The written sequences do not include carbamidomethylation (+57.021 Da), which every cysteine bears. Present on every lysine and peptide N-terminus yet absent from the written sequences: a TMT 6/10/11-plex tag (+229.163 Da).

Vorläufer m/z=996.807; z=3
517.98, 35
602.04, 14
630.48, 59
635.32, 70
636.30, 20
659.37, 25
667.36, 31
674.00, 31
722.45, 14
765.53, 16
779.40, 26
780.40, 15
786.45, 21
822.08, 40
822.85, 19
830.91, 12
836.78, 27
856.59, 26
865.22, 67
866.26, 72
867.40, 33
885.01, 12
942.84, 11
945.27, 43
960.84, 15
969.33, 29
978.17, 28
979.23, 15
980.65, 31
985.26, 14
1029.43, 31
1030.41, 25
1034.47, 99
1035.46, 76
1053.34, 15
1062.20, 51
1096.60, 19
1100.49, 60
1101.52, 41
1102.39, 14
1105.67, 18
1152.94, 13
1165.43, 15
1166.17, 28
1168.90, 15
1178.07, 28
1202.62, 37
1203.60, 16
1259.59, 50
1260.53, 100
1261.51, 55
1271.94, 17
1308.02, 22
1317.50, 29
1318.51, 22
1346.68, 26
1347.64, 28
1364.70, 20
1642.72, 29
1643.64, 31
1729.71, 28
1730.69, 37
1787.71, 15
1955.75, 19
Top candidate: ELGPCGGEACGPDLSGPAPASGSPYLSR
Reliability: 99%
Close rivals: n/a
Modifications: only the fixed ones
Molecular formula: C123[13C]4H199N34[15N]O44S2
Calculated mass: 2987.3956 Da
Explained intensity: 82%
Cleavages seen: 16 of 27
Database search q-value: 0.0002
Source protein: Serine/threonine-protein kinase LMTK2 (LMTK2, Q8IWU2)
Residues: 1375-1402
Organism: Homo sapiens
Residues the ladder does not order: E1-C5, G6-E8, P12-D13, P19-A20, P24-Y25, L26-R28
Assignments:
517.98, 35 "y10++"
602.04, 14 "y12++"
630.48, 59 "y13++"
635.32, 70 "y5"
636.30, 20 "y5 13C"
659.37, 25 "b11++"
667.36, 31 "?"
674.00, 31 "y14++"
722.45, 14 "y6"
765.53, 16 "b13++"
779.40, 26 "y7"
780.40, 15 "y7 13C"
786.45, 21 "b5"
822.08, 40 "b14++"
822.85, 19 "?"
830.91, 12 "?"
836.78, 27 "y17++"
856.59, 26 "b15-H2O++ or y18-NH3++"
865.22, 67 "y18++ or b15++"
866.26, 72 "y8"
867.40, 33 "y8 13C"
885.01, 12 "b16-H2O++"
942.84, 11 "b17++"
945.27, 43 "y19++"
960.84, 15 "?"
969.33, 29 "?"
978.17, 28 "b18++"
979.23, 15 "?"
980.65, 31 "y20++"
985.26, 14 "?"
1029.43, 31 "b8"
1030.41, 25 "b8 13C"
1034.47, 99 "y10"
1035.46, 76 "y10 13C"
1053.34, 15 "?"
1062.20, 51 "b20++"
1096.60, 19 "b21-H2O++"
1100.49, 60 "b9"
1101.52, 41 "b9 13C"
1102.39, 14 "?"
1105.67, 18 "b21++"
1152.94, 13 "?"
1165.43, 15 "?"
1166.17, 28 "?"
1168.90, 15 "?"
1178.07, 28 "?"
1202.62, 37 "y12"
1203.60, 16 "y12 13C"
1259.59, 50 "y13"
1260.53, 100 "b10"
1261.51, 55 "b10 13C"
1271.94, 17 "?"
1308.02, 22 "b25++"
1317.50, 29 "b11"
1318.51, 22 "b11 13C"
1346.68, 26 "y14"
1347.64, 28 "?"
1364.70, 20 "?"
1642.72, 29 "b14"
1643.64, 31 "b14 13C"
1729.71, 28 "b15"
1730.69, 37 "b15 13C"
1787.71, 15 "?"
1955.75, 19 "?"

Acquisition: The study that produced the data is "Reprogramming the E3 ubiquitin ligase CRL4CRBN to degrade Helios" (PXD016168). The sample was sourced from Homo sapiens. Sample conditions: run type: fraction series; strain: Jurkat; material: cells; health: T-cell acute lymphoblastic leukemia cell line; time: 4 hours; tmt channels: vehicle (DMSO) x3, ALV1 1 µM, ALV2 1 µM; fraction: 5. Digestion of the proteins employed trypsin. Mass spectrometer Orbitrap Fusion Lumos, fragmentation CID. Fragment masses are of low resolution, good to about 0.5 m/z.